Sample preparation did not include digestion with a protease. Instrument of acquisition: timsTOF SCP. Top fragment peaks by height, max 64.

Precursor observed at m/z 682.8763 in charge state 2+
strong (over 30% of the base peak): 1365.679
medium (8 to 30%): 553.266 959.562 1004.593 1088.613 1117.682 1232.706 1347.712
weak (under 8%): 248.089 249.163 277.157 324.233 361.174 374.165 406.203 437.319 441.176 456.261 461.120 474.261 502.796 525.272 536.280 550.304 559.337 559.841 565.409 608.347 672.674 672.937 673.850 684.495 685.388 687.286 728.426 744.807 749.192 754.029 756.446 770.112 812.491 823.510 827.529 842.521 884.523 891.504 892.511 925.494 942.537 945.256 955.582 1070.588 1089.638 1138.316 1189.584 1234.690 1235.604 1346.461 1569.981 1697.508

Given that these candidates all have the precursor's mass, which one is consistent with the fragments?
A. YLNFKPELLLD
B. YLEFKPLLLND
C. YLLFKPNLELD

(B)
Number of matched b and y ions: 2 for A, 14 for B and 2 for C.

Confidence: confident
Ions assigned: y(9) 1088.613; b(8) 1004.593; b(9) 1117.682; y(8) 959.562; b(4) 553.266; b(3) 406.203; y(7) 812.491; a(2) 249.163; y(3) 361.174; y(8)-NH3 942.537; b(2) 277.157; y(2) 248.089; b(8)++ 502.796; y(4) 474.261; b(9)++ 559.337; a(4) 525.272; y(9)-NH3++ 536.280; y(9)-H2O 1070.588; b(7) 891.504; internal PLLL 437.319; internal PLL 324.233